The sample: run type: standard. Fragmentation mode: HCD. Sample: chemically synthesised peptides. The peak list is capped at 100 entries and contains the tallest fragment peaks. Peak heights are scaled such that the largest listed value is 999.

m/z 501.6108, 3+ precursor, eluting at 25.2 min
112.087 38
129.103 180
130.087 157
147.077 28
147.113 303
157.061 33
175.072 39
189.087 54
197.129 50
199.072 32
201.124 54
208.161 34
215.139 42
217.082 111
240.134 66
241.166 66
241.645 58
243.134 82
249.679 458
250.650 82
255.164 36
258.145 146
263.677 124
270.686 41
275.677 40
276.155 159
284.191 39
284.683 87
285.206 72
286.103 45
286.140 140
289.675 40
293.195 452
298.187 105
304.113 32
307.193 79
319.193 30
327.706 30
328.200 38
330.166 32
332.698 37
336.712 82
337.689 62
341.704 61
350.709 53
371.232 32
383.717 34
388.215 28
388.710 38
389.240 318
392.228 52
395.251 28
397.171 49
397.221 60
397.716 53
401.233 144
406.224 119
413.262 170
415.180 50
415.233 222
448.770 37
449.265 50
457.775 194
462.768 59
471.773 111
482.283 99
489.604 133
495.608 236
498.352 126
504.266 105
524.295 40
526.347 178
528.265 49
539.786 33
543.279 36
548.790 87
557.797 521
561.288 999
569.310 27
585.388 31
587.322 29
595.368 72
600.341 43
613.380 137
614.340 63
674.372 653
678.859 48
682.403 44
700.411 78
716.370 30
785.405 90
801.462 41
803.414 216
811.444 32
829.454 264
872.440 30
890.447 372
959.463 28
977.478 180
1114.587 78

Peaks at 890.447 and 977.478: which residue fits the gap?
Here the gap is 87.031, a match for serine (S) with its residue mass of 87.032.

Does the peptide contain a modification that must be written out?
No.

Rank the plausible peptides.
RKQLSSELGDLEK (very strong, 99%)

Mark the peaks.
* 147.113 = y1+
* 276.155 = y2+
* 389.240 = y3+
* 504.266 = y4+
* 561.288 = y5+
* 674.372 = y6+
* 337.689 = y6++
* 803.414 = y7+
* 890.447 = y8+
* 977.478 = y9+
* 285.206 = b2+
* 413.262 = b3+
* 526.347 = b4+
* 263.677 = b4++
* 613.380 = b5+
* 307.193 = b5++
* 700.411 = b6+
* 350.709 = b6++
* 829.454 = b7+
* 415.233 = b7++
* 471.773 = b8++
* 1114.587 = b10+
* 557.797 = b10++
* 614.340 = b11++
* 678.859 = b12++
* 129.103 = y1-H2O+
* 130.087 = y1-NH3+
* 258.145 = y2-H2O+
* 371.232 = y3-H2O+
* 543.279 = y5-H2O+
* 785.405 = y7-H2O+
* 872.440 = y8-H2O+
* 959.463 = y9-H2O+
* 395.251 = b3-H2O+
* 255.164 = b4-NH3++
* 595.368 = b5-H2O+
* 298.187 = b5-H2O++
* 682.403 = b6-H2O+
* 341.704 = b6-H2O++
* 811.444 = b7-H2O+
* 406.224 = b7-H2O++
* 462.768 = b8-H2O++
* 548.790 = b10-H2O++
* 498.352 = a4+
* 801.462 = a7+
* 495.608 = precursor-H2O+++
* 147.077 = int(SS-CO)
* 157.061 = int(SS-H2O)
* 175.072 = int(SS)
* 189.087 = int(SE-CO)
* 199.072 = int(SE-H2O)
* 201.124 = int(LS)
* 215.139 = int(EL-CO)
* 217.082 = int(SE)
* 243.134 = int(EL)
* 286.103 = int(SSE-H2O)
* 286.140 = int(LGD)
* 304.113 = int(SSE)
* 330.166 = int(SEL)
* 415.180 = int(ELGD)
* 112.087 = imm. R-NH3